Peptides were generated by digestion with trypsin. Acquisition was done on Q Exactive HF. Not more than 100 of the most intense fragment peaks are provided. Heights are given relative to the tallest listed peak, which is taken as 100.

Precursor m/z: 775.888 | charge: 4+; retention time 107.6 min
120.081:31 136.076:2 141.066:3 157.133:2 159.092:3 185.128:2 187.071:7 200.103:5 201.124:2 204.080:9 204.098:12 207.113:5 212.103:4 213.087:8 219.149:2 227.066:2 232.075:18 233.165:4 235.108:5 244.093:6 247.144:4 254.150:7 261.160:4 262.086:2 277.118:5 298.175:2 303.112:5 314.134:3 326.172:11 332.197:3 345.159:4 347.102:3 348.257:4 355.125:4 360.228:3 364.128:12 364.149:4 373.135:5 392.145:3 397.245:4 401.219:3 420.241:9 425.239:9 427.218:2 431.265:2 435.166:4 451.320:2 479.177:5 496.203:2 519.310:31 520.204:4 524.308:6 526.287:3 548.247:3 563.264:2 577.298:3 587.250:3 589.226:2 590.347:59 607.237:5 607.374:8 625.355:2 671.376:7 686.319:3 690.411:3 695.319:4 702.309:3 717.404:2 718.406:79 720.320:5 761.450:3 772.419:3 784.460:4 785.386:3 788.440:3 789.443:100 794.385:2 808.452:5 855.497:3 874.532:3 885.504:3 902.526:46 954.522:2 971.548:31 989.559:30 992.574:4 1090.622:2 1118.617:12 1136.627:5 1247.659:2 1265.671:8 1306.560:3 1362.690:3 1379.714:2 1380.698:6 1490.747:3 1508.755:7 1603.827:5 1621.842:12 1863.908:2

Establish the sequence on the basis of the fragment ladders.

The neutral mass calculated from the precursor m/z 775.888 and charge 4+ is 3099.523 Da.

y ladder from the C-terminus, baseline water + proton = 19.018:
y2 204.098: +185.080 = a gap that fits A + N, or G + Q (order open)
y3 364.128: +160.030 = C(+57.02)
y4 435.166: +71.038 = A
y5 548.247: +113.081 = L/I
y6 695.319: +147.072 = F
y7 794.385: +99.066 = V
Last y ion to MH+: 2306.15 = an unassigned stretch

For the b series, read from the N-terminus and start from a proton (1.007):
b1 420.241: +419.234 = D with the terminal +304.21
b2 519.310: +99.069 = V
b3 590.347: +71.037 = A
b4 718.406: +128.059 = Q
b5 789.443: +71.037 = A
b6 902.526: +113.083 = L/I
b7 989.559: +87.033 = S
b8 1136.627: +147.068 = F
b9 1265.671: +129.044 = E
b10 1380.698: +115.027 = D
b11 1508.755: +128.057 = Q
b12 1621.842: +113.087 = L/I

Joining the ladders at b 1621.842 and y 794.385: 685.31 = an unassigned stretch

Combined: [TMTpro]-DVAQALSFEDQL[685.31]VFLAC[Carbamidomethyl][185.080]. These steps give only the mass of each gap. Each L may be isoleucine.

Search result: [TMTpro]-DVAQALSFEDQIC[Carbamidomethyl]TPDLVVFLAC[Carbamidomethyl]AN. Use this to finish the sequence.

- C[Carbamidomethyl]TPDLV: calculated 685.311, observed 685.31
- AN: calculated 185.080, observed 185.080
Whole peptide: calculated 3099.522 Da, measured 3099.523.

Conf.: 0.99
Interpreted peaks:
mz,ion
789.443,b5
718.406,b4
590.347,b3
902.526,b6
120.081,imm. F
971.548,b7-H2O
519.310,b2
989.559,b7
232.075,int AC[Carbamidomethyl]
1118.617,b8-H2O
1621.842,b12
364.128,y3
204.098,y2
326.172,int PDL
425.239,int PDLV
420.241,b1
204.080,int AC[Carbamidomethyl]-CO
213.087,int PD
1265.671,b9
671.376,int PDLVVF
187.071,y2-NH3
1508.755,b11
524.308,int PDLVV
1380.698,b10
244.093,int DQ
277.118,int FE
207.113,int SF-CO
235.108,int SF
303.112,int AC[Carbamidomethyl]A
373.135,int EDQ
1603.827,b12-H2O
479.177,int SFED
1136.627,b8
200.103,int AQ
261.160,int FL
435.166,y4
345.159,int LAC[Carbamidomethyl]
364.149,int SFE
520.204,int FEDQ
233.165,int FL-CO
355.125,int EDQ-H2O
695.319,y6
247.144,int VF
772.419,b5-NH3
392.145,int FED
761.450,a5
360.228,int VFL
332.197,int FLA
1490.747,b11-H2O
874.532,a6
690.411,a4
347.102,y3-NH3
1362.690,b10-H2O
548.247,y5
885.504,b6-NH3
314.134,int TPD
185.128,int AL
201.124,int LS
262.086,int C[Carbamidomethyl]T
157.133,int AL-CO
431.265,int VFLA
427.218,int TPDL
1247.659,b9-H2O
219.149,int VF-CO
794.385,y7